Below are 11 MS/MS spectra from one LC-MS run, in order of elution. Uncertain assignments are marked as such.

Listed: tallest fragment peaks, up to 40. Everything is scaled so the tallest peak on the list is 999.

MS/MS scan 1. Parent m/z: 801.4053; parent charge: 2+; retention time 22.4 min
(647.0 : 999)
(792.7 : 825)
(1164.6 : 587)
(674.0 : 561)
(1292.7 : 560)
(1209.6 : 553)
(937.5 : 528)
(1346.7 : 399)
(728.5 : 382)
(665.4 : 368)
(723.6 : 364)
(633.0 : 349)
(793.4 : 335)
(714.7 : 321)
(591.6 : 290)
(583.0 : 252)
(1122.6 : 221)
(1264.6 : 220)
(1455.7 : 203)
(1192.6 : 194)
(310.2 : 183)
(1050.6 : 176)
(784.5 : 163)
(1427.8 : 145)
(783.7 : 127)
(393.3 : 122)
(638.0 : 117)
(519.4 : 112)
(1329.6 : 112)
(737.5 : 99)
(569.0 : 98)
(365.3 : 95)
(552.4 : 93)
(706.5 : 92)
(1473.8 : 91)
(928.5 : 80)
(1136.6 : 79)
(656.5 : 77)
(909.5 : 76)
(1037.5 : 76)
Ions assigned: -
Leading candidate: not identified

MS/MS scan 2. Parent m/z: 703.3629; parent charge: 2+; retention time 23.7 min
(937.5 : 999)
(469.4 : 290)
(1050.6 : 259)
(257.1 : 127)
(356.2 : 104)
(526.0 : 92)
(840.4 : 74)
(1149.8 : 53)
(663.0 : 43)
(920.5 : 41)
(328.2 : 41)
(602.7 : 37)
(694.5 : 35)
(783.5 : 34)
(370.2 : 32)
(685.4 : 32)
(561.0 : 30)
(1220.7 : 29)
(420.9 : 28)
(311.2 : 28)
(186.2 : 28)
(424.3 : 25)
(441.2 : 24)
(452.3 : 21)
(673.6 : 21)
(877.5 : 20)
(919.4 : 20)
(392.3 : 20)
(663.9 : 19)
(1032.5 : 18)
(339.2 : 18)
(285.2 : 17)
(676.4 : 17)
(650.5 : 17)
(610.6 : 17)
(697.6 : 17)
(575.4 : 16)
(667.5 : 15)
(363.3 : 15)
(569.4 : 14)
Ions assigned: y3 at 363.3; y6 at 783.5; y7 at 840.4; y7 2+ at 420.9; y8 at 937.5; y9 at 1050.6; y9 2+ at 526.0; y10 at 1149.8; y11 at 1220.7; b2 at 186.2; b3 at 257.1; b4 at 356.2; y8-NH3 at 920.5; y9-H2O at 1032.5; b4-NH3 at 339.2; b5-NH3 at 452.3; a4 at 328.2; a5 at 441.2; b5 or y8 2+ at 469.4; prec-H2O 2+ at 694.5
Leading candidate: ANAVLPGPH[Carbamidomethyl]ETSR, possible; or ANAVLPGPHE[Carbamidomethyl]TSR, unlikely
The doubt is over which residue is modified.

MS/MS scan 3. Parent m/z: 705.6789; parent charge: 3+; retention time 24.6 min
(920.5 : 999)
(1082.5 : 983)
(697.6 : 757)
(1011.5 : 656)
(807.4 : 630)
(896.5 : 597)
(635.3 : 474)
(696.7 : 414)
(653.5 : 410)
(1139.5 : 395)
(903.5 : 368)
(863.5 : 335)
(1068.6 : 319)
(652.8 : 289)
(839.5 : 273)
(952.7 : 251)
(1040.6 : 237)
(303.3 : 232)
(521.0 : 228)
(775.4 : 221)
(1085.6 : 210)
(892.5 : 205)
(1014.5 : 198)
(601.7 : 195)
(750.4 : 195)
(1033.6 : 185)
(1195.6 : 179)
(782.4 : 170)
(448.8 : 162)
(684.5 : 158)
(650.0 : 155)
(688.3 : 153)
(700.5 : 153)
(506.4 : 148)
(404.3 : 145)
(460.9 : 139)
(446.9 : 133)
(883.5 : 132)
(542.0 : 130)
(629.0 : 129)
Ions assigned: -
Leading candidate: not identified

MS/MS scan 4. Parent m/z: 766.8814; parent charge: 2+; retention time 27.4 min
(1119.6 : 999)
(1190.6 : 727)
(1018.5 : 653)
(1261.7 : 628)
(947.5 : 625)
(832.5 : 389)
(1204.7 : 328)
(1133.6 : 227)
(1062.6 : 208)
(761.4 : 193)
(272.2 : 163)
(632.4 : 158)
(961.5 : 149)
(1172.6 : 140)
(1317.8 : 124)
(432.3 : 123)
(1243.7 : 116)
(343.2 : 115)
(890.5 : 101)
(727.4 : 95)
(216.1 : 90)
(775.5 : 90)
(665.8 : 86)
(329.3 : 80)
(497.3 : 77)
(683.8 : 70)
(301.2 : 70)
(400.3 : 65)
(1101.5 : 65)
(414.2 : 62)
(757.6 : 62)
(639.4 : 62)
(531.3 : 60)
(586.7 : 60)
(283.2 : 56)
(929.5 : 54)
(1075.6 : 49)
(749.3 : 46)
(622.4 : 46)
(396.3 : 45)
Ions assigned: y3 at 432.3; y4 at 531.3; y5 at 632.4; y6 at 761.4; y7 at 832.5; y8 at 947.5; y9 at 1018.5; y10 at 1119.6; y11 at 1190.6; y12 at 1261.7; b3 at 272.2; b13 at 1172.6; y8-H2O at 929.5; y12-H2O at 1243.7; y12-H2O 2+ at 622.4; b5-H2O at 396.3; b6-H2O at 497.3; b4 or y2-H2O at 343.2
Leading candidate: SAIAATADAETVAE[Carbamidomethyl]R, likely

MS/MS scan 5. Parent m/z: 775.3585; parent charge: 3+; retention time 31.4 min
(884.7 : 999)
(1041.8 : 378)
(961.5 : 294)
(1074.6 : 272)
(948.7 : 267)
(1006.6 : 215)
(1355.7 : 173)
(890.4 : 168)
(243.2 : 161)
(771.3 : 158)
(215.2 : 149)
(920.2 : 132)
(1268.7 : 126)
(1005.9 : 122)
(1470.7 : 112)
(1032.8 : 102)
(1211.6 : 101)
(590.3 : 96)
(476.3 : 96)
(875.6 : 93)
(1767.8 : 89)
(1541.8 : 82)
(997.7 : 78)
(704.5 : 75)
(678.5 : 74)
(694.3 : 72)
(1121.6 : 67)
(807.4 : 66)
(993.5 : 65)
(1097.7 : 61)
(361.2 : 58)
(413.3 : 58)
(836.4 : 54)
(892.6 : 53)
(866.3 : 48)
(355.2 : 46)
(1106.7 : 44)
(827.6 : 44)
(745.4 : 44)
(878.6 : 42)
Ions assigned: y3 at 361.2; y4 at 476.3; y6 at 704.5; y8 at 890.4; y9 at 961.5; y10 at 1074.6; y11 at 1211.6; y12 at 1268.7; y13 at 1355.7; y13 2+ at 678.5; y14 at 1470.7; y15 at 1541.8; y15 2+ at 771.3; y17 at 1767.8; y17 2+ at 884.7; y17 3+ at 590.3; y18 2+ at 920.2; y19 2+ at 948.7; y20 2+ at 1005.9; y21 2+ at 1041.8; b2 at 243.2; y17-H2O 2+ at 875.6; a2 at 215.2
Leading candidate: IEAN[Deamidated]GAPEADSGHLADALDDVSR, probable
Modified residues: deamidation on N4 | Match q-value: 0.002

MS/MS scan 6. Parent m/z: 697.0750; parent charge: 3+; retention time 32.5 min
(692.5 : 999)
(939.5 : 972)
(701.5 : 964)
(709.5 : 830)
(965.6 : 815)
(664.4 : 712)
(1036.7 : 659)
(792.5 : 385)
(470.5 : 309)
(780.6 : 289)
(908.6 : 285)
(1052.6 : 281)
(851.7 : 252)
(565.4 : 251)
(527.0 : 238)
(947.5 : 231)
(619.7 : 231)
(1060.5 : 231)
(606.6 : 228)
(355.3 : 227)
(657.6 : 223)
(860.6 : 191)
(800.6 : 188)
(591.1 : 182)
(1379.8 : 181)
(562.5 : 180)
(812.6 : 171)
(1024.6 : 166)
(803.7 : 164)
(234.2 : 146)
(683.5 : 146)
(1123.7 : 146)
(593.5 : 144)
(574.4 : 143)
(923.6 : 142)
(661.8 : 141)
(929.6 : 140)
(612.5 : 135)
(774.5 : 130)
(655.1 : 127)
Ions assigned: y5 at 612.5; y6 at 709.5; y6 2+ at 355.3; y7 at 780.6; y8 at 851.7; y9 at 908.6; y10 at 965.6; y11 at 1036.7; y18 3+ at 606.6; b8 at 792.5; b9 at 939.5; b9 2+ at 470.5; b10 at 1052.6; b10 2+ at 527.0; b11 at 1123.7; b11 2+ at 562.5; b12 2+ at 591.1; b13 2+ at 619.7; b14 2+ at 655.1; b15 at 1379.8; y6-NH3 at 692.5; b8-H2O at 774.5
Leading candidate: EAARPPVAFIAGGAAPPVLKR picked at isotope +1, probable
Modified residues: none | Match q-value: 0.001

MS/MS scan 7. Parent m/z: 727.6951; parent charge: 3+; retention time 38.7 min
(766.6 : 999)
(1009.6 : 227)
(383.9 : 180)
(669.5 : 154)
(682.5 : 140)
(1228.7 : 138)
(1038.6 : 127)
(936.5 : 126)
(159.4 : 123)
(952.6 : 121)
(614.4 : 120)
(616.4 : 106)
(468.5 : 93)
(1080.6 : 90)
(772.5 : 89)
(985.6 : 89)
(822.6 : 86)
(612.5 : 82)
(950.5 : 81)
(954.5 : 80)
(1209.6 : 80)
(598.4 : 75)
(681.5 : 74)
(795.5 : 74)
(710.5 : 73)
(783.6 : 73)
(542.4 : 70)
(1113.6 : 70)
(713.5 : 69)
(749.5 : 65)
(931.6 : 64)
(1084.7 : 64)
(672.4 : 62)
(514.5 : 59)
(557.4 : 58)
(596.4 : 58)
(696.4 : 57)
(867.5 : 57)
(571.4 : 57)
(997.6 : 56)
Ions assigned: y5 at 612.5; y6 at 669.5; y7 at 766.6; y7 2+ at 383.9; y8 at 952.6; y9 at 1009.6; y10 at 1080.6; y11 2+ at 614.4; y15 2+ at 783.6; b5 at 616.4; b6 at 713.5; b8 at 867.5; b9 at 954.5; y7-NH3 at 749.5; b5-H2O at 598.4; b6-NH3 at 696.4; b9-H2O at 936.5; b10-H2O 2+ at 542.4
Leading candidate: [Carbamidomethyl]-LQSDDPPGSFAGWPGPNLLR, possible; or LQSDD[Carbamidomethyl]PPGSFAGWPGPNLLR, unlikely; or LQSD[Carbamidomethyl]DPPGSFAGWPGPNLLR, unlikely
The doubt is over which residue is modified.

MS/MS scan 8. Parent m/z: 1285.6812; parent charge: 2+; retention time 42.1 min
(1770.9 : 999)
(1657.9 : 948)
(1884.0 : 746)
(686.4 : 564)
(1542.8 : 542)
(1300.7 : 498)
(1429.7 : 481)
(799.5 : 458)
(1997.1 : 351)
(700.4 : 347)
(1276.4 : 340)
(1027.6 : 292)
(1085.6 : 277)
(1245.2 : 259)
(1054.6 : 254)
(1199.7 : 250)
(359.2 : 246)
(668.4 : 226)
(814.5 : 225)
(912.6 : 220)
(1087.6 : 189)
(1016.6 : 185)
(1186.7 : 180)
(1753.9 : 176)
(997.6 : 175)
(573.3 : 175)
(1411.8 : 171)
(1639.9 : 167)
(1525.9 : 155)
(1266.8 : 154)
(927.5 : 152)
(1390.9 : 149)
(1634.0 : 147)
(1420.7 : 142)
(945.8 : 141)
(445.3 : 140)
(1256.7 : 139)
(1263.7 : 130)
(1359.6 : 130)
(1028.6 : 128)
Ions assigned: y3 at 359.2; y6 at 700.4; y7 at 814.5; y8 at 927.5; y9 at 1028.6; y10 at 1085.6; y11 at 1199.7; y12 at 1300.7; y13 at 1429.7; y14 at 1542.8; y15 at 1657.9; y16 at 1770.9; y17 at 1884.0; y18 at 1997.1; b4 at 445.3; b5 at 573.3; b6 at 686.4; b7 at 799.5; b8 at 912.6; b9 at 1027.6; y13-H2O at 1411.8; y15-H2O at 1639.9; y16-NH3 at 1753.9; b6-H2O at 668.4; prec-H2O 2+ at 1276.4
Leading candidate: TDLDKLIIDLETNGTINPEDAIR picked at isotope +1, probable
Modified residues: none | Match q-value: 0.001

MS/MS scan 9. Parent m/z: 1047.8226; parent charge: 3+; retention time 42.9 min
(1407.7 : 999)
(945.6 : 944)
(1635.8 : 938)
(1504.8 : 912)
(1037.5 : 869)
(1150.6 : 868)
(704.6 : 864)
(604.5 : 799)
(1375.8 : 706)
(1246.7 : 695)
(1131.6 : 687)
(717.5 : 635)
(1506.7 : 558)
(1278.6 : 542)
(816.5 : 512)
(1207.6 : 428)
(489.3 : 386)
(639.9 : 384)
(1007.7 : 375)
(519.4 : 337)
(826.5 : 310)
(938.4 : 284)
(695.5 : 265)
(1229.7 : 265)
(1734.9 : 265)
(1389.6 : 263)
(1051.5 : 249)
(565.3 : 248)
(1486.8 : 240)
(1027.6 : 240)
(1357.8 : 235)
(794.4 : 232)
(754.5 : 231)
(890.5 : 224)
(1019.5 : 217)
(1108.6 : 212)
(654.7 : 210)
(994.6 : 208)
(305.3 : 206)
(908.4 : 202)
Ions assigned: y3 at 305.3; y5 at 489.3; y6 at 604.5; y7 at 717.5; y8 at 816.5; y9 at 945.6; y11 at 1131.6; y12 at 1246.7; y13 at 1375.8; y14 at 1504.8; y15 at 1635.8; y16 at 1734.9; b6 at 565.3; b9 at 794.4; b10 at 908.4; b11 at 1037.5; b11 2+ at 519.4; b12 at 1150.6; b13 at 1207.6; b14 at 1278.6; b14 2+ at 639.9; b15 at 1407.7; b15 2+ at 704.6; b16 at 1506.7; y10-NH3 at 1027.6; y12-NH3 at 1229.7; y13-H2O at 1357.8; y14-H2O at 1486.8; y21-H2O 2+ at 1108.6; b10-H2O at 890.5; b11-H2O at 1019.5; b15-H2O at 1389.6; b15-H2O 2+ at 695.5
Leading candidate: VN[Deamidated]GHGVGGDNELGAEVMEEDSVEVLDALASK, likely; or VNGHGVGGDN[Deamidated]ELGAEVMEEDSVEVLDALASK, unlikely
The doubt is over which residue is modified.

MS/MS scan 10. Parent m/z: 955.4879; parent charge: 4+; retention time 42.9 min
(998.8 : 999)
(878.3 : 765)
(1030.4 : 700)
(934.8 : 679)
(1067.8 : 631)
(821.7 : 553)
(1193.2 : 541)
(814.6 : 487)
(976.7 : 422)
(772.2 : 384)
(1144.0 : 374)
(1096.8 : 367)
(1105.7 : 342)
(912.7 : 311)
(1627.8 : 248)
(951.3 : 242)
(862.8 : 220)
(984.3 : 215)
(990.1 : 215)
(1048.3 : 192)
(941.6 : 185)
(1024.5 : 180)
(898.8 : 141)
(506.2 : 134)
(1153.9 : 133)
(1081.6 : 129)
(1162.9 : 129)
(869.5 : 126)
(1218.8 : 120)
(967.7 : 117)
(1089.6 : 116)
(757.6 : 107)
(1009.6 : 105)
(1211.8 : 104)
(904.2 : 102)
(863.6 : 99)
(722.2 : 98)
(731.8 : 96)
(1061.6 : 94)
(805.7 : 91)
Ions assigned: y14 2+ at 772.2; y15 2+ at 821.7; y16 2+ at 878.3; y17 2+ at 934.8; y18 2+ at 998.8; y19 2+ at 1048.3; y20 2+ at 1096.8; y20 3+ at 731.8; y21 2+ at 1153.9; y25 3+ at 941.6; y26 3+ at 984.3; y28 3+ at 1067.8; y29 3+ at 1105.7; y30 3+ at 1144.0; b4 at 506.2; b12 2+ at 757.6; b13 at 1627.8; b13 2+ at 814.6; b14 2+ at 862.8; b15 2+ at 912.7; b16 2+ at 976.7; b18 2+ at 1089.6; b16-H2O 2+ at 967.7; prec-H2O 4+ at 951.3
Leading candidate: [Carbamidomethyl]-DAFDIIHERTEENPVQILVTAVENAAPREETVR, unlikely; or DAFD[Carbamidomethyl]IIHERTEENPVQILVTAVENAAPREETVR, unlikely; or D[Carbamidomethyl]AFDIIHERTEENPVQILVTAVENAAPREETVR, unlikely
The doubt is over which residue is modified.

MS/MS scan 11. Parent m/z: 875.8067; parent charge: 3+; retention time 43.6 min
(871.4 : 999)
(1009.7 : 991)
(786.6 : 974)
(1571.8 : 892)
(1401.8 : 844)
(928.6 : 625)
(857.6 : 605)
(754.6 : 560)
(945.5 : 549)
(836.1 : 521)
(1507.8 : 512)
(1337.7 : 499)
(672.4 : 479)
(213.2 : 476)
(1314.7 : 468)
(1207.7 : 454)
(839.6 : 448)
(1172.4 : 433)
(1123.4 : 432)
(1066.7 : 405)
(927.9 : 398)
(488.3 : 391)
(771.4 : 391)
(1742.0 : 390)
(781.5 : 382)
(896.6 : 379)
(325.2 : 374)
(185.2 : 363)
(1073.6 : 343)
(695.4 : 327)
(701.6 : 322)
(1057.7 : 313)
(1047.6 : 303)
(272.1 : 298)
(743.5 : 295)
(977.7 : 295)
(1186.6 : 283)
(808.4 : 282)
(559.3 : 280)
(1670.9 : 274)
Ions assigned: -
Leading candidate: unknown

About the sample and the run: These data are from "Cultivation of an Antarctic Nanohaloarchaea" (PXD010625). The sample: run type: fraction series; organism: Candidatus Nanohaloarchaeum antarcticus with Halorubrum lacusprofundi (enrichment co-culture); material: cells (whole cell protein extract); extract: SDS-PAGE gel slice, in-gel trypsin digest; fraction: gel slice below 52 kDa. Digestion of the proteins employed trypsin. Spectrometer: Orbitrap Fusion Lumos. The fragment scans are low resolution (about ±0.5 m/z).